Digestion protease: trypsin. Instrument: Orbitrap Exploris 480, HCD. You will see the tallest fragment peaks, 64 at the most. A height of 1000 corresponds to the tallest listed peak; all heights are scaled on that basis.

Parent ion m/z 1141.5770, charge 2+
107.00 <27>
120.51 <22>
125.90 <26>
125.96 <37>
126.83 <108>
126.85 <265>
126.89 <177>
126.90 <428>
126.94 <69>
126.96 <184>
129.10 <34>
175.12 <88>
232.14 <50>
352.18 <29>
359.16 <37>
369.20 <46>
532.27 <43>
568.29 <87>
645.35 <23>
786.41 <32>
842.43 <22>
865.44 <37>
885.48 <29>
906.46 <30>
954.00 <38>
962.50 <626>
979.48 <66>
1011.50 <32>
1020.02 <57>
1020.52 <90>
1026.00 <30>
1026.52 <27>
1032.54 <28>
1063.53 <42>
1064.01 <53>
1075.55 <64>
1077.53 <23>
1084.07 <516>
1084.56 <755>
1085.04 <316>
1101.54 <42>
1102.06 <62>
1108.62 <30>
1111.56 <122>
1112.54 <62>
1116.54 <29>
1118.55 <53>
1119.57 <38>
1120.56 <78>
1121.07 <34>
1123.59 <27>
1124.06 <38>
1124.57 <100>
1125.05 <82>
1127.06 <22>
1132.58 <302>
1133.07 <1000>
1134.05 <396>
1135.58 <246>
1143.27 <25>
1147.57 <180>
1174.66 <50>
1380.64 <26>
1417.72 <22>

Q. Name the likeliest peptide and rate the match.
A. DKDIQSVVFDRNGYLYHGR
Confidence: 99%

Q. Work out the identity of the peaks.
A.
y1: 175.12
y2: 232.14
y3: 369.20
y4: 532.27
y5: 645.35
y7: 865.44
y8: 979.48
y9: 1135.58
y9^2: 568.29
y16^2: 962.50
y17^2: 1020.02
y18^2: 1084.07
b3: 359.16
b7: 786.41
b8: 885.48
b9: 1032.54
b10: 1147.57
b12: 1417.72
b17^2: 1026.00
y3-NH3: 352.18
y9-NH3: 1118.55
y11-NH3: 1380.64
y16-NH3^2: 954.00
y17-NH3^2: 1011.50
y18-NH3^2: 1075.55
a10: 1119.57
precursor-H2O^2: 1132.58
precursor-NH3^2: 1133.07
y17^2+i: 1020.52

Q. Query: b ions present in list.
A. b3, b7, b8, b9, b10, b12 and b17.

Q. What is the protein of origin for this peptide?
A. Large ribosomal subunit protein uL18 (rplR, Q72CG4, Nitratidesulfovibrio vulgaris), residues 86 to 104.

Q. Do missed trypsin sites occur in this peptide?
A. Yes; the enzyme missed 2, after K2 and R11.

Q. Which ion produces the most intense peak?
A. The peak at m/z 1133.07 is precursor-NH3^2: the whole peptide after loss of ammonia.